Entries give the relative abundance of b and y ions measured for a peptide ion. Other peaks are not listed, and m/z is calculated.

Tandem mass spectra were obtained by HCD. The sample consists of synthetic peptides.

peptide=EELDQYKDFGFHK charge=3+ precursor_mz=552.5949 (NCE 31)
147.11 14 y1
244.63 2 y4^2
259.09 12 b2
284.17 21 y2
318.17 18 y5^2
375.68 2 y6^2
431.24 8 y3
439.73 12 y7^2
488.26 26 y4
521.26 25 y8^2
585.29 19 y9^2
635.33 30 y5
642.80 100 y10^2
699.35 65 y11^2
750.36 38 y6
763.87 6 y12^2
878.45 18 y7
1041.52 14 y8

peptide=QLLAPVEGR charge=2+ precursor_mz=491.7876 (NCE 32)
175.12 3 y1
232.14 15 y2
242.15 13 b2
279.16 27 y5^2
314.67 3 y6^2
355.23 10 b3
361.18 6 y3
460.25 6 y4
557.30 100 y5
628.34 45 y6
741.43 67 y7
854.51 4 y8

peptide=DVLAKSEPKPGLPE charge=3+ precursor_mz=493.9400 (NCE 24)
148.06 3 y1
215.10 40 b2
245.11 81 y2
328.19 13 b3
369.21 5 y7^2
399.22 6 b4
512.27 4 y5
527.32 1 b5
541.30 5 y10^2
576.82 16 y11^2
614.35 2 b6
618.35 24 b12^2
633.36 100 y12^2
737.42 8 y7
743.39 10 b7
840.45 2 b8
953.49 3 y9

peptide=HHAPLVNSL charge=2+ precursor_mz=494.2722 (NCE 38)
110.07 32 imm H
132.10 25 y1
219.13 37 y2
222.11 16 b4^2
275.13 100 b2
278.65 11 b5^2
333.18 3 y3
346.16 72 b3
385.21 2 b7^2
443.21 3 b4
556.30 73 b5
655.37 27 b6
769.41 6 b7
856.44 1 b8

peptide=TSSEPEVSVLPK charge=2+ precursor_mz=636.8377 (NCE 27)
147.11 2 y1
189.09 28 b2
244.17 18 y2
276.12 5 b3
357.25 8 y3
405.16 16 b4
434.76 57 y8^2
456.32 2 y4
543.35 9 y5
642.42 5 y6
730.33 1 b7
771.46 4 y7
868.51 100 y8
997.56 7 y9
1029.51 1 b10
1084.59 20 y10
1171.62 2 y11

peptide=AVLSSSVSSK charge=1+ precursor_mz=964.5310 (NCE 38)
147.11 28 y1
171.11 87 b2
234.14 47 y2
284.20 49 b3
321.18 100 y3
371.23 39 b4
420.25 29 y4
507.28 22 y5
594.31 21 y6
681.34 28 y7

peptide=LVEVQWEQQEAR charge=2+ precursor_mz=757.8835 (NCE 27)
175.12 12 y1
213.16 85 b2
246.16 18 y2
342.20 100 b3
375.20 16 y3
441.27 27 b4
473.72 3 y7^2
503.26 20 y4
537.75 12 y8^2
569.33 13 b5
587.29 6 y9^2
631.32 34 y5
651.81 5 y10^2
701.34 3 y11^2
755.41 8 b6
760.36 58 y6
884.45 3 b7
946.44 99 y7
1012.51 1 b8
1074.50 74 y8
1173.56 33 y9
1302.61 35 y10
1401.68 1 y11

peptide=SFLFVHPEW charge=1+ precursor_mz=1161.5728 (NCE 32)
235.11 29 b2
348.19 100 b3
431.19 36 y3
495.26 62 b4
568.25 18 y4
594.33 27 b5
731.39 34 b6
957.48 6 b8

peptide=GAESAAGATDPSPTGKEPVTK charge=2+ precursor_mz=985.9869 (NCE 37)
129.07 20 b2
147.11 7 y1
248.16 30 y2
258.11 12 b3
345.14 13 b4
347.23 4 y3
416.18 16 b5
444.28 57 y4
487.21 9 b6
522.29 2 y10^2
544.24 6 b7
570.82 9 y11^2
573.32 10 y5
615.27 5 b8
628.33 2 y12^2
678.85 1 y13^2
701.42 5 y6
742.88 3 y15^2
758.44 12 y7
778.40 4 y16^2
813.92 1 y17^2
831.35 2 b10
857.44 2 y18^2
859.49 6 y8
956.54 40 y9
1043.57 8 y10
1140.63 100 y11
1255.65 7 y12
1270.55 2 b15
1356.70 8 y13
1427.74 4 y14
1484.76 12 y15
1527.69 2 b17
1555.80 5 y16

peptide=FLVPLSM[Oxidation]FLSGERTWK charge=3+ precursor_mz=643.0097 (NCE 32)
147.11 5 y1
261.16 94 b2
333.19 3 y2
360.23 6 b3
432.22 1 y7^2
434.24 1 y3
562.30 2 y9^2
590.34 4 y4
635.82 2 y10^2
679.33 18 y11^2
719.38 1 y5
735.87 10 y12^2
776.40 12 y6
784.40 100 y13^2
804.43 1 b7
833.93 22 y14^2
863.44 17 y7
890.96 1 b15^2
976.52 9 y8
1123.59 7 y9
1270.62 1 y10
1357.66 5 y11

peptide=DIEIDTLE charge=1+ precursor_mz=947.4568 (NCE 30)
148.06 2 y1
229.12 58 b2
261.14 8 y2
358.16 100 b3
471.24 18 b4
586.27 5 b5
687.32 9 b6

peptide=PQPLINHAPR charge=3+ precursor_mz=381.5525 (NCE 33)
175.12 43 y1
226.12 88 b2
240.64 30 y4^2
272.17 68 y2
297.66 18 y5^2
343.21 74 y3
354.20 21 y6^2
410.74 23 y7^2
436.26 15 b4
459.27 33 y8^2
480.27 62 y4
594.31 100 y5
663.38 2 b6
707.39 91 y6
820.48 45 y7

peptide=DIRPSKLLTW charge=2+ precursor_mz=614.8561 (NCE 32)
205.10 44 y1
229.12 5 b2
306.14 100 y2
349.20 2 b6^2
385.22 23 b3
405.75 11 b7^2
419.23 3 y3
462.29 19 b8^2
500.80 3 y8^2
512.81 24 b9^2
557.34 80 y9^2
569.30 6 b5
697.40 27 b6
810.48 33 b7
844.49 6 y7
923.57 62 b8
1000.59 1 y8
1024.61 8 b9